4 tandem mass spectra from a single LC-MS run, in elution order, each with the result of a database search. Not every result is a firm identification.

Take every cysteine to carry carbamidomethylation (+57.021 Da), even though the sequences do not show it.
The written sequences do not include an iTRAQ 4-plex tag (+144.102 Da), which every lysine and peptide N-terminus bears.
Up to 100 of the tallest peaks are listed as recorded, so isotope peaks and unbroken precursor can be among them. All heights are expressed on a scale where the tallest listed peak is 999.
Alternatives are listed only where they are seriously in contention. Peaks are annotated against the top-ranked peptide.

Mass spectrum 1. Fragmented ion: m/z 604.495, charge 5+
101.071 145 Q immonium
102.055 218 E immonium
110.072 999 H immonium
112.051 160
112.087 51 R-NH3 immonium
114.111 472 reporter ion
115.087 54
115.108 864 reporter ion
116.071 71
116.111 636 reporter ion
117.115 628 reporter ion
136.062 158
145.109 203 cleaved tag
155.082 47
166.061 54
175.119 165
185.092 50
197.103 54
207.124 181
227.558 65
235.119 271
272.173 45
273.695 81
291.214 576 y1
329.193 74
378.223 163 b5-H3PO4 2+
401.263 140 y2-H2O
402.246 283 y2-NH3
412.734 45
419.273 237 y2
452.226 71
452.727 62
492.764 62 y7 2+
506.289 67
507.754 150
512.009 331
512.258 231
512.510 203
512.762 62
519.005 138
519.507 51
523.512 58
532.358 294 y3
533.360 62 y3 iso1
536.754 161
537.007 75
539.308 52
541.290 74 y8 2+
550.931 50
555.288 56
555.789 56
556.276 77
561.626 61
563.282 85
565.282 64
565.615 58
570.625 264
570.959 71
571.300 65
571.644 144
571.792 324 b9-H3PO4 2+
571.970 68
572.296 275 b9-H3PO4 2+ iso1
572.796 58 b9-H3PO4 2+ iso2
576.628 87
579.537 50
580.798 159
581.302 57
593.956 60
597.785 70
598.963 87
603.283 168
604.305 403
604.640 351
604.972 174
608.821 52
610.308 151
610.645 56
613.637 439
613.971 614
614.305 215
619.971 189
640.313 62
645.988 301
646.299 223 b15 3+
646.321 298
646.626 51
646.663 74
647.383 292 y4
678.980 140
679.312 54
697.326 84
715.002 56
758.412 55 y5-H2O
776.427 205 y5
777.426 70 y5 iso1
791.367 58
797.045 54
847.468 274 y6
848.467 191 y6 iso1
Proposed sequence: RRTQS(+79.97)SGQDGRPQEEPHAEDLQK picked at isotope +1
Conf.: 0.60
Lower-ranked matches: RRT(+79.97)QSSGQDGRPQEEPHAEDLQK picked at isotope +1 (0.25); RRTQSS(+79.97)GQDGRPQEEPHAEDLQK picked at isotope +1 (0.05)
Same sequence; the site is what is uncertain.

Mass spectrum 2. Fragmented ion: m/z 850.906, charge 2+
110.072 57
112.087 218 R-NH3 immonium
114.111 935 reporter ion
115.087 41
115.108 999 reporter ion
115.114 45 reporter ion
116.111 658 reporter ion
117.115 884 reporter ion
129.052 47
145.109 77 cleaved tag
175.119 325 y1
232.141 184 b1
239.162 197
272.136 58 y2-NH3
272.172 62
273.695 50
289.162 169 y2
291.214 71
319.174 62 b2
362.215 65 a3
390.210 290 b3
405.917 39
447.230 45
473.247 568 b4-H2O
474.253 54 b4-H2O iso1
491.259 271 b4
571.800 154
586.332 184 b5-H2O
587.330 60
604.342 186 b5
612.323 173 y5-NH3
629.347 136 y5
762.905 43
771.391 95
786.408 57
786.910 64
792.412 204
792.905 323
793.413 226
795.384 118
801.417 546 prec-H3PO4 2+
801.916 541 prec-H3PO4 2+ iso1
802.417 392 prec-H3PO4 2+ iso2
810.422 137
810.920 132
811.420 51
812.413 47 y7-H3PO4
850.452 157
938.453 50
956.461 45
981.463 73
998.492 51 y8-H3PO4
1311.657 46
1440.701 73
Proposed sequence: SSATLWNS(+79.97)PSRNR picked at isotope +1
Conf.: 0.99
Mods: phosphorylation on S8
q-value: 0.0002

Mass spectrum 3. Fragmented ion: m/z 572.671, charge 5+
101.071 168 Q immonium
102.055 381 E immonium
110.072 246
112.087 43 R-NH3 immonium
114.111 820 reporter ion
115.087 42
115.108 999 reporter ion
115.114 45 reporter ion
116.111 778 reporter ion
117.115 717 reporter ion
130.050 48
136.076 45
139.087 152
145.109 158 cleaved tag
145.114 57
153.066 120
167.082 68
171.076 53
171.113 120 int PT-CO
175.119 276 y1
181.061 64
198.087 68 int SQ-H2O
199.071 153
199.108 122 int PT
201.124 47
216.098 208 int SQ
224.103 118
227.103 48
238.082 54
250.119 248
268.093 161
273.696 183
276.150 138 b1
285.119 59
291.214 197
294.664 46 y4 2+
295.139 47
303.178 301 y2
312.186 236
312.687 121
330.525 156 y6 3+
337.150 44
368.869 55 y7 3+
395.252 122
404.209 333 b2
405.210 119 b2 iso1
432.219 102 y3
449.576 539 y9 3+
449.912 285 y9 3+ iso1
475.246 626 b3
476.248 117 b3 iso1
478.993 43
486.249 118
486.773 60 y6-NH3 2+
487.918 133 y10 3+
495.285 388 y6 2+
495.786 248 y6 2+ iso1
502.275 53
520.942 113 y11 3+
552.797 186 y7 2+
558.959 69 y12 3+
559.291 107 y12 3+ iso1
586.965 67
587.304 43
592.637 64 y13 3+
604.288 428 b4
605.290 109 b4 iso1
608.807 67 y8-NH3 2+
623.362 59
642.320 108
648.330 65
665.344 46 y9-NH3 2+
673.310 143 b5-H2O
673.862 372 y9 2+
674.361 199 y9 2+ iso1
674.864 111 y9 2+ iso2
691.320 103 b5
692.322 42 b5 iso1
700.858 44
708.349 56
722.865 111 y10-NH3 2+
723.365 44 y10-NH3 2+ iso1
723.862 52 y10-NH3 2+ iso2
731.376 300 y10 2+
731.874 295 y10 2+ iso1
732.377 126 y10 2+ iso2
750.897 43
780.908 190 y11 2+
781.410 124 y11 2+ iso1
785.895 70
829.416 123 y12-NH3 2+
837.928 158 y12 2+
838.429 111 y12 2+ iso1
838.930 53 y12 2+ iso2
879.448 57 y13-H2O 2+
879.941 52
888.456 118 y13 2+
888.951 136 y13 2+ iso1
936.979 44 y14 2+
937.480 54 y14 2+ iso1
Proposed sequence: MQAESQS(+79.97)PTNVDLEDKEREQR picked at isotope +1
Conf.: 0.95
Mods: phosphorylation on S7
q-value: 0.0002

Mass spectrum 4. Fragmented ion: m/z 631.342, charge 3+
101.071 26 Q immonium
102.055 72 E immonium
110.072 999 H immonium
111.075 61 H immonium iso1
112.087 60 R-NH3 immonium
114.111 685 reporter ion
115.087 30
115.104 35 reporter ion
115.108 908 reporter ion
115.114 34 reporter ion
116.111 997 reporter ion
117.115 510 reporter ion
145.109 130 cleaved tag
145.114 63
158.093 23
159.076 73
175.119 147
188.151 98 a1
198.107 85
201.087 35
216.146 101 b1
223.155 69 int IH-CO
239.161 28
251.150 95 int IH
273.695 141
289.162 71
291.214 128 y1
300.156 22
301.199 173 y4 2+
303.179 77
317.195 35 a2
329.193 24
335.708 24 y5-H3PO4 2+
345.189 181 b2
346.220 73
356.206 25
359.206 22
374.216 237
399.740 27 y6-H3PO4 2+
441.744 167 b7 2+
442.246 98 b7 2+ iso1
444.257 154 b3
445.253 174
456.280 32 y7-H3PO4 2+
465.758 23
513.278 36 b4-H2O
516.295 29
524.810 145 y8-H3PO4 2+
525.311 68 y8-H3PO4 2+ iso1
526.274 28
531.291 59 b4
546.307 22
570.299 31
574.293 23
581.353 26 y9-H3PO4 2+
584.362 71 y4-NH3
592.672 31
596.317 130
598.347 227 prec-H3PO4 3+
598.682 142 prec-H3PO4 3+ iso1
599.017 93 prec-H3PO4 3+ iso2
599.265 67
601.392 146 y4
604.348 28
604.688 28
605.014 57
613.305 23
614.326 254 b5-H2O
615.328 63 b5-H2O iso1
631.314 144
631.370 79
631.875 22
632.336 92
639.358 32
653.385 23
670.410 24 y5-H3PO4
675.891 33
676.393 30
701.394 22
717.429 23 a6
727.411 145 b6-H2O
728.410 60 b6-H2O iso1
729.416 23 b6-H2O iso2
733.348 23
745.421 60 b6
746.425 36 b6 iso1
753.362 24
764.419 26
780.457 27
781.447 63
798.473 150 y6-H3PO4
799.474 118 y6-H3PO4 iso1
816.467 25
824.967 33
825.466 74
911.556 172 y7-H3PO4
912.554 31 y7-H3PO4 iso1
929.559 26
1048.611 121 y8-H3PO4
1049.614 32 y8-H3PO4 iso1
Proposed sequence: AEVSTIHLQS(+79.97)PGRK picked at isotope +1
Conf.: 0.99
Mods: phosphorylation on S10
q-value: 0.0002

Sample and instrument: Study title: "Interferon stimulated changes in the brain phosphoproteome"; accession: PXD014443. Source species: Mus musculus. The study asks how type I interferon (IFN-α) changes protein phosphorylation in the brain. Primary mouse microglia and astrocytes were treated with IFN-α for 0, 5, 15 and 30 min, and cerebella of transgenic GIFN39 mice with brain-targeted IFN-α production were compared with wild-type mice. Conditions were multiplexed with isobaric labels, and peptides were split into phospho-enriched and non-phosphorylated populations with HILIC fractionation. Recorded for this sample: material: primary astrocytes; extract: singly phosphorylated peptides; fraction: 2. Protein cleavage by trypsin. Instrument used: Q Exactive.